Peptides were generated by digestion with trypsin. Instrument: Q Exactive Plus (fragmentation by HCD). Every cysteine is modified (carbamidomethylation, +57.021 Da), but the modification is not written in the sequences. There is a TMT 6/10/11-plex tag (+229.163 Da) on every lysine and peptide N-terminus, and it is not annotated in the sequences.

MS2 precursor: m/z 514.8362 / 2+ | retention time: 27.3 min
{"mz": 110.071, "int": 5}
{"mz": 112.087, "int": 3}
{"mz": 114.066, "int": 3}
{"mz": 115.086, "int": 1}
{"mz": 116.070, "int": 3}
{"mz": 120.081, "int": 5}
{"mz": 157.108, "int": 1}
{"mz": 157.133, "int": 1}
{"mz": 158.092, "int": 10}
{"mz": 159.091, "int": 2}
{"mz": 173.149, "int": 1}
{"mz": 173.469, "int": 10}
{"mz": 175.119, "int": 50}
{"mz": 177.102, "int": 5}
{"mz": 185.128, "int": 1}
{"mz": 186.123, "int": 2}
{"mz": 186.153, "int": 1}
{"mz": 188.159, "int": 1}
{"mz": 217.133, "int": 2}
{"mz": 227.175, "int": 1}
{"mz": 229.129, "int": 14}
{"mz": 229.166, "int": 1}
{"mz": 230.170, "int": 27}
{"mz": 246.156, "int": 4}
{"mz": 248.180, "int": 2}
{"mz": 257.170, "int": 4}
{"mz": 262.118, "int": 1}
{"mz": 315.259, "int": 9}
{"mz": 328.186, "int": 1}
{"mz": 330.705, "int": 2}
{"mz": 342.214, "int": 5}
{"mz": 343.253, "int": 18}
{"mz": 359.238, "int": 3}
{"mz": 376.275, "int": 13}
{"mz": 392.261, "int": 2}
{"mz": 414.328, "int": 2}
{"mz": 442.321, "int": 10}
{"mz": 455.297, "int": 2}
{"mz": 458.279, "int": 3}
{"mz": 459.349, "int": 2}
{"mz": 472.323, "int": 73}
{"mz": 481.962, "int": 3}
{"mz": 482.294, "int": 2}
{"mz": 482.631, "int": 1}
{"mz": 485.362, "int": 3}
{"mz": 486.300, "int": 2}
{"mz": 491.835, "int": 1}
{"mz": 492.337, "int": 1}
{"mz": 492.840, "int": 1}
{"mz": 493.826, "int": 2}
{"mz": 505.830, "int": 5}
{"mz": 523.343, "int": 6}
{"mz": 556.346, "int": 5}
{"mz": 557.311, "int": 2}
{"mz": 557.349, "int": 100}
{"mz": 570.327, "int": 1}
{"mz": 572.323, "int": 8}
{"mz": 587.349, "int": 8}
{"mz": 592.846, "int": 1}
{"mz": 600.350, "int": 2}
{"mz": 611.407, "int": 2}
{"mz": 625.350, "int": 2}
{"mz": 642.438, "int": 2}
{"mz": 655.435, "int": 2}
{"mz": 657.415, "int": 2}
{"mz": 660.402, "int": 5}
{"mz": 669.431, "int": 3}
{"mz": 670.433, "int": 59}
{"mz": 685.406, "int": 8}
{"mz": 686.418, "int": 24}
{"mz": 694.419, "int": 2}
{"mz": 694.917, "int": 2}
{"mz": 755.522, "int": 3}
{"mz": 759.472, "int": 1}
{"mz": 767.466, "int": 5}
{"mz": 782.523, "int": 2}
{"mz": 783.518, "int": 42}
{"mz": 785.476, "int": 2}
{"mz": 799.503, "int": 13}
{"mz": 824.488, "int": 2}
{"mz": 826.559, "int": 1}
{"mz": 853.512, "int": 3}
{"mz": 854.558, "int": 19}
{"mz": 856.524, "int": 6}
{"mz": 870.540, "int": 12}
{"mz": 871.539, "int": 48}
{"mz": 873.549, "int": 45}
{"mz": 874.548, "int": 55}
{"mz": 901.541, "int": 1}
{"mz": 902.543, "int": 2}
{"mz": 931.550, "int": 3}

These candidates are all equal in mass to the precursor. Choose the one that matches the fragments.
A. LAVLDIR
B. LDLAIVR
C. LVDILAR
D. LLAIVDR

C, sequence LVDILAR. Matches (b and y ions) = 4 for A, 5 for B, 12 for C and 4 for D.

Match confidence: 0.99
Annotation: b3 at 557.35, y4 at 472.32, b4 at 670.43, y1 at 175.12, b5 at 783.52, cleaved tag at 230.17, y6 at 686.42, b6 at 854.56, b1 at 343.25, y2-NH3 at 229.13, b2 at 442.32, y1-NH3 at 158.09, a1 at 315.26, y5 at 587.35, y3-NH3 at 342.21, parent-H2O^2 at 505.83, y2 at 246.16, R-NH3 immonium at 112.09, y3 at 359.24, a5 at 755.52, a4 at 642.44, y4-NH3 at 455.30, a2 at 414.33, internal-VDI at 328.19, a6 at 826.56, y5-NH3 at 570.33, internal-LA-CO at 157.13, y1-H2O at 157.11, internal-IL at 227.18, internal-LA at 185.13